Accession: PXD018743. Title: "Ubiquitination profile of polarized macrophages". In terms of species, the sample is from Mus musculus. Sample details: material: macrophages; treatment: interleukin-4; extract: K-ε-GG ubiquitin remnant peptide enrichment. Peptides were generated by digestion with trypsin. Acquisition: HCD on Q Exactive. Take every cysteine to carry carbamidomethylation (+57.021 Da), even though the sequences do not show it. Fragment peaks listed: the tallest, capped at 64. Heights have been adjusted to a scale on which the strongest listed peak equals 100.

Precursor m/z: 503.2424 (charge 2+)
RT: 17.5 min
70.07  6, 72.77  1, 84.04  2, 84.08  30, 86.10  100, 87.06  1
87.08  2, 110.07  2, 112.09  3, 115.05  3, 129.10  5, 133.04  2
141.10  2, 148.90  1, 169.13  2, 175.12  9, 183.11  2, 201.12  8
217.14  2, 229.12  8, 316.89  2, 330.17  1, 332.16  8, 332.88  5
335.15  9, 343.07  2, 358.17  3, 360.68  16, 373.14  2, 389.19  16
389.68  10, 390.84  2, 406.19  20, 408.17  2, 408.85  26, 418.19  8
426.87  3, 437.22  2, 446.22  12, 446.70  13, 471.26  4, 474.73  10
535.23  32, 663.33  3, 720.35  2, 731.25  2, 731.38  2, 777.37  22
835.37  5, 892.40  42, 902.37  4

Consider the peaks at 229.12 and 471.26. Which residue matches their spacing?
Gap of 242.14 observed, consistent with residue mass 242.14 for lysine (K) with a diglycine remnant of ubiquitin.

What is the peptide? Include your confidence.
IDK[+114.0429]EACR (prob. 0.99)

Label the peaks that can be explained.
84.04: immonium E-H2O | 86.10: immonium L/I | 112.09: immonium R-NH3 | 133.04: immonium C(cam) | 175.12: y1 | 201.12: a2 | 229.12: b2 | 330.17: internal DK[+114.0429]-CO | 335.15: y2 | 358.17: internal DK[+114.0429] | 389.19: y5^2 | 406.19: y3 | 446.70: y6^2 | 471.26: b3 | 535.23: y4 | 777.37: y5 | 892.40: y6

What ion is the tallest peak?
It is immonium L/I at m/z 86.10: the immonium ion of leucine or isoleucine.

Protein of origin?
Coactosin-like protein (Cotl1, Q9CQI6), residues 5 to 11.

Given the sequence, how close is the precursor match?
The computed m/z is 503.2427; the error is therefore -0.7 ppm.

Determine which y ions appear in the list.
y1, y2, y3, y4, y5 and y6.